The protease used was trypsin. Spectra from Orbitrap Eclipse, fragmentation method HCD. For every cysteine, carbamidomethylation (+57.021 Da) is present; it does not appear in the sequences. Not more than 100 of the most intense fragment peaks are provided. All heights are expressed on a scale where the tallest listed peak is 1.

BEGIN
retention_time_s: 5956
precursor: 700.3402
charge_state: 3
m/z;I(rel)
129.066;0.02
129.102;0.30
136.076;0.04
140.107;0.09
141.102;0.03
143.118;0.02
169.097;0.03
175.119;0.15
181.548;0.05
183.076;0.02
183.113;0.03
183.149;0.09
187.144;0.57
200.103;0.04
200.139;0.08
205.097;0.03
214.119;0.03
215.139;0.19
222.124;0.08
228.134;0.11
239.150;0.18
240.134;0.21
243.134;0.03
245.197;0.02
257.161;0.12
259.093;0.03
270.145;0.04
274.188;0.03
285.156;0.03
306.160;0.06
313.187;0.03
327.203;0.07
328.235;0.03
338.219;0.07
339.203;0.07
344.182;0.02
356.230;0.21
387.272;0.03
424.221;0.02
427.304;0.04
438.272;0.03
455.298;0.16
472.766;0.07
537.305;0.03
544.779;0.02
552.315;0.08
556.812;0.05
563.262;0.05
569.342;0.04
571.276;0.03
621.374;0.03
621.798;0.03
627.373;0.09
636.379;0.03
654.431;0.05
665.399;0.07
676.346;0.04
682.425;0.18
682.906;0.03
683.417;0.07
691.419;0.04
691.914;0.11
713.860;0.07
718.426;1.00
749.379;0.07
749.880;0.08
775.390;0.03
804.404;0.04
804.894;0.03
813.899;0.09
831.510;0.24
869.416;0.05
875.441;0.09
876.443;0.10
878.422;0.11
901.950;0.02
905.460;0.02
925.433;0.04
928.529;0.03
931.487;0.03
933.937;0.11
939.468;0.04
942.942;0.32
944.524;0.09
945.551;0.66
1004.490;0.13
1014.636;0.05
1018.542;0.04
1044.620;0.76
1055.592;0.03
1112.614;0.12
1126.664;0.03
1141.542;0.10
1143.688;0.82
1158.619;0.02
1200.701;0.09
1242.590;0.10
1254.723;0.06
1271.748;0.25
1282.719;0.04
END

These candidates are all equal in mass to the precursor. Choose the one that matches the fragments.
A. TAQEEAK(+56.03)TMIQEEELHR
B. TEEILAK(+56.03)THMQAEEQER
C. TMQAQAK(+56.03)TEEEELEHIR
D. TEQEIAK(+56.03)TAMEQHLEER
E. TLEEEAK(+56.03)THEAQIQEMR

Selected: E, TLEEEAK(+56.03)THEAQIQEMR. b and y ion matches: 1 for A, 2 for B, 1 for C, 2 for D and 18 for E.

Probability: 0.90
Fragment ions:
175.119  y1+
306.160  y2+
563.262  y4+
676.346  y5+
804.404  y6+
875.441  y7+
1004.490  y8+
1141.542  y9+
571.276  y9++
1242.590  y10+
621.798  y10++
713.860  y11++
749.379  y12++
813.899  y13++
878.422  y14++
942.942  y15++
215.139  b2+
344.182  b3+
804.894  y13-H2O++
869.416  y14-H2O++
933.937  y15-H2O++
187.144  a2+
313.187  int(AQI)
749.880  y12++ isotope